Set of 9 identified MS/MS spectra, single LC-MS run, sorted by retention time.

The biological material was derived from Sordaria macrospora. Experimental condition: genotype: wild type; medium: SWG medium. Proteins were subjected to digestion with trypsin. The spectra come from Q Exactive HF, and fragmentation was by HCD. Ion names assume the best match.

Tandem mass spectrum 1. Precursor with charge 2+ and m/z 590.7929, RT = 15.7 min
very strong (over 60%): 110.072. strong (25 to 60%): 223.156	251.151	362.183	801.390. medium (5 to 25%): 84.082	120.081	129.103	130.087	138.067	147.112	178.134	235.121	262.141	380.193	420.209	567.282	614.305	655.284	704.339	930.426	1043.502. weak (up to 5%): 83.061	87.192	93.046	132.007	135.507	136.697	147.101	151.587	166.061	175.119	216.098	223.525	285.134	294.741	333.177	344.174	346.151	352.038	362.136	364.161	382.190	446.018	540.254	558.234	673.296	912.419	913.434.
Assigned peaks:
84.082 Imm-K-NH3
110.072 Imm-H
120.081 Imm-F
129.103 y1-H2O
130.087 y1-NH3
147.112 y1
223.156 a2
235.121 internal PH
251.151 b2
262.141 y2
285.134 internal HF
333.177 y3
346.151 internal EPH-H2O
362.183 b3-H2O
364.161 internal EPH
380.193 b3
382.190 internal PHF
420.209 y4
540.254 internal PHFSA
567.282 y5
614.305 b5
655.284 internal PHFSAD
704.339 y6
801.390 y7
912.419 y8-H2O
930.426 y8
1043.502 y9
Rank 1: HLEPHFSADK
Probability correct: 99%
Not ruled out: none
Monoisotopic mass: 1179.5673 Da

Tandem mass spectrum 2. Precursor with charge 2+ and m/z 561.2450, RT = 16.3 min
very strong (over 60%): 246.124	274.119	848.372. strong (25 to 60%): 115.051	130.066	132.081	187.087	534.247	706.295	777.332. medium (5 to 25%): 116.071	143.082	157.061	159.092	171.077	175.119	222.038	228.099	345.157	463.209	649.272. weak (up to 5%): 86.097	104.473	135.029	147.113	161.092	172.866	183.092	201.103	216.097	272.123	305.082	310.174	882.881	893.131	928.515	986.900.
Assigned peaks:
143.082 internal AA
159.092 Imm-W
175.119 y1
246.124 a2
274.119 b2
345.157 b3
463.209 y3
534.247 y4
649.272 y5
706.295 y6
777.332 y7
848.372 y8
Rank 1: SWAAGDAC(cam)QR
Probability correct: 99%
Not ruled out: none
Monoisotopic mass: 1120.4720 Da

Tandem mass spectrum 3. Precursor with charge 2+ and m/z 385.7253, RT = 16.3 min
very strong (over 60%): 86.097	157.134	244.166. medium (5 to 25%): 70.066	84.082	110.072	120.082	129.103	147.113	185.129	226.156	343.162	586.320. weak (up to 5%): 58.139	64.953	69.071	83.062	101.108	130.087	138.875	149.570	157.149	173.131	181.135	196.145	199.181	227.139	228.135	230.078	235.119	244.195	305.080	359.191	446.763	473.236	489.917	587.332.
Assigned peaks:
70.066 Imm-P
84.082 Imm-K-NH3
86.097 Imm-L/I
101.108 Imm-K
129.103 y1-H2O
130.087 y1-NH3
147.113 y1
157.134 a2
185.129 b2
226.156 y2-H2O
227.139 y2-NH3
228.135 internal LN
230.078 internal ND
244.166 y2
343.162 internal LND
359.191 y3
473.236 y4
586.320 y5
Rank 1: AILNDPK
Probability correct: 99%
Not ruled out: none
Monoisotopic mass: 769.4334 Da

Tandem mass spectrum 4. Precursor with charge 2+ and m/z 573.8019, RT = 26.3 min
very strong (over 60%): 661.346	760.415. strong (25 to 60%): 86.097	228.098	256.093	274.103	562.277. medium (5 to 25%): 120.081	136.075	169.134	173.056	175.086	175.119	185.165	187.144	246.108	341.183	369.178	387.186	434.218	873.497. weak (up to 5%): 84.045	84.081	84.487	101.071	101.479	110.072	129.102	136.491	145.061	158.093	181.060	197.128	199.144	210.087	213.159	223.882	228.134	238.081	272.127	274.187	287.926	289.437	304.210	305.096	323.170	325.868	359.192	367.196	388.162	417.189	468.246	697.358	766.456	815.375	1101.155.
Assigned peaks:
84.045 Imm-Q-NH3
86.097 Imm-L/I
101.071 Imm-Q
145.061 a2
158.093 y1-NH3
173.056 b2
175.119 y1
185.165 internal IV-CO
199.144 internal VV
213.159 internal IV
228.134 internal VQ
246.108 a3
256.093 b3-H2O
274.103 b3
274.187 y2
359.192 a4
369.178 b4-H2O
387.186 b4
388.162 internal VQC(cam)
417.189 y3-NH3
434.218 y3
468.246 b5-H2O
562.277 y4
661.346 y5
760.415 y6
873.497 y7
Rank 1: DGTIVVQC(cam)VR
Probability correct: 99%
Not ruled out: none
Monoisotopic mass: 1145.5863 Da

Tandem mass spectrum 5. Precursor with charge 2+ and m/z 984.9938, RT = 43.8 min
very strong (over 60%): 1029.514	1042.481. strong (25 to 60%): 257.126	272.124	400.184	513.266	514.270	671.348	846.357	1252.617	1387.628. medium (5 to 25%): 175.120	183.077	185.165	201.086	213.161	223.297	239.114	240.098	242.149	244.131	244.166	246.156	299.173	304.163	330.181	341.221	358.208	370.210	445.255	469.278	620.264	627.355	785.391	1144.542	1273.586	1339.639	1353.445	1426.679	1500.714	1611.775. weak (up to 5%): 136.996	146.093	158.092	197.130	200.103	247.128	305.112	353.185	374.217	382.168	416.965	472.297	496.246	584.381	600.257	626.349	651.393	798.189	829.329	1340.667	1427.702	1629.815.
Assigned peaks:
158.092 y1-NH3
175.120 y1
185.165 a2
213.161 b2
246.156 y2
341.221 b3
370.210 internal IQQ
374.217 y3
400.184 internal EAQA
445.255 y4
469.278 b4
671.348 y6
785.391 y7
1029.514 y9
1144.542 y10
1273.586 y11
1387.628 y12
1500.714 y13
Rank 1: VIQQLNEDPFNPEAQAR
Probability correct: 99%
Not ruled out: none
Monoisotopic mass: 1967.9701 Da

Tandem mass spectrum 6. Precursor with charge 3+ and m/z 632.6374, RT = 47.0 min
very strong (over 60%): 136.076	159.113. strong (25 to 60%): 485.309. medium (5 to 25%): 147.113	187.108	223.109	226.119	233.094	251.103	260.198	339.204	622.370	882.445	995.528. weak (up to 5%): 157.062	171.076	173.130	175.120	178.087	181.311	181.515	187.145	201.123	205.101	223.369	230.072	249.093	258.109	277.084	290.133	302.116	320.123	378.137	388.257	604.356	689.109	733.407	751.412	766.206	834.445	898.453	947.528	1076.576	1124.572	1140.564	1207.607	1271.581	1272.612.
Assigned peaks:
136.076 Imm-Y
147.113 y1
159.113 a2
187.108 b2
223.109 internal YS-CO
226.119 internal PQ
233.094 internal YS-H2O
251.103 internal YS
260.198 y2
277.084 internal M(ox)E
339.204 internal PQI
378.137 internal TM(ox)E
388.257 y3
485.309 y4
622.370 y5
733.407 y6-H2O
751.412 y6
882.445 y7
995.528 y8
1124.572 y9
Rank 1: SVYSSTM(ox)ELMEHPQIK
Probability correct: 95%
Not ruled out: none
Monoisotopic mass: 1894.8805 Da

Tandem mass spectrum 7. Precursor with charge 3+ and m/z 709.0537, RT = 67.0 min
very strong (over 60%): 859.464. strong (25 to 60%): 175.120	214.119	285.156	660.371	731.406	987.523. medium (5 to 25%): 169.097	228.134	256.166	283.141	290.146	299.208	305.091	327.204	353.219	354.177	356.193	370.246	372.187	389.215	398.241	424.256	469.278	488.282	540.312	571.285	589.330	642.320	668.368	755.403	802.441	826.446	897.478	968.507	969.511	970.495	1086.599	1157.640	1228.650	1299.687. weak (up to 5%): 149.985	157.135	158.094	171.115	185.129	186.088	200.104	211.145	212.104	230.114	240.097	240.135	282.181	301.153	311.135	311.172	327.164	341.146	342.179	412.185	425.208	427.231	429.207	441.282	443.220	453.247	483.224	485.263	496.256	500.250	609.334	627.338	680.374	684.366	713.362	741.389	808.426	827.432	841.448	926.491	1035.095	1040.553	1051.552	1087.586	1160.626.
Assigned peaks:
157.135 internal AL-CO
158.094 y1-NH3
175.120 y1
185.129 internal AL
186.088 internal QG
200.104 internal AQ
212.104 internal SAA-H2O
214.119 b3
228.134 internal VQ
230.114 internal SAA
256.166 internal AAL
285.156 internal VQG
290.146 y2
299.208 a4
301.153 internal SAAA
327.204 b4
342.179 internal AAAQ
356.193 internal AVQG
370.246 a5
372.187 y3-NH3
389.215 y3
398.241 b5
441.282 a6
469.278 b6
485.263 y10-H2O++
488.282 y4
540.312 b7
589.330 y5
660.371 y6
668.368 b8
731.406 y7
755.403 b9
802.441 y8
808.426 b10-H2O
826.446 b10
841.448 y9-H2O
859.464 y9
897.478 b11
968.507 b12
969.511 y10-H2O
970.495 y10-NH3
987.523 y10
1086.599 y11
1157.640 y12
1228.650 y13
1299.687 y14
Rank 1: AAALAAAQSAAAAVQGAAATVVDR
Probability correct: 99%
Not ruled out: none
Monoisotopic mass: 2124.1287 Da

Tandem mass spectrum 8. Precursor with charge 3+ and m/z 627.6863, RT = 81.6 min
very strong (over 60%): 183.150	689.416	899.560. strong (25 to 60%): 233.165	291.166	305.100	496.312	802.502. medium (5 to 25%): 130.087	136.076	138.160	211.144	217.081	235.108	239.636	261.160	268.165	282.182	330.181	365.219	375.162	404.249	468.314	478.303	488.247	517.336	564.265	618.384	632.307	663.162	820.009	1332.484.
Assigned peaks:
130.087 y1-NH3
183.150 internal LP-CO
211.144 internal LP
217.081 internal SE
233.165 a2
235.108 internal FS
261.160 b2
282.182 internal ALP
291.166 y3
330.181 b3-H2O
404.249 y4
496.312 internal PLATL
517.336 y5
564.265 b5
618.384 y6
689.416 y7
802.502 y8
899.560 y9
Rank 1: LFSESFSALPLATLIGSK
Probability correct: 99%
Not ruled out: none
Monoisotopic mass: 1880.0295 Da

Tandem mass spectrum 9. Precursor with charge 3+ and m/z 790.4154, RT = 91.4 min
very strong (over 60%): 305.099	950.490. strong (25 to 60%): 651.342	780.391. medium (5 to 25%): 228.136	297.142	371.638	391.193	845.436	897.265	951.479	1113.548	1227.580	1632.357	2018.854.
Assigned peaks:
391.193 y3
651.342 y5
780.391 y6
845.436 b7
950.490 y8
1113.548 y9
1227.580 y10
Rank 1: WGVFLNQAIINYGLEFLSER
Probability correct: 90%
Not ruled out: none
Monoisotopic mass: 2368.2216 Da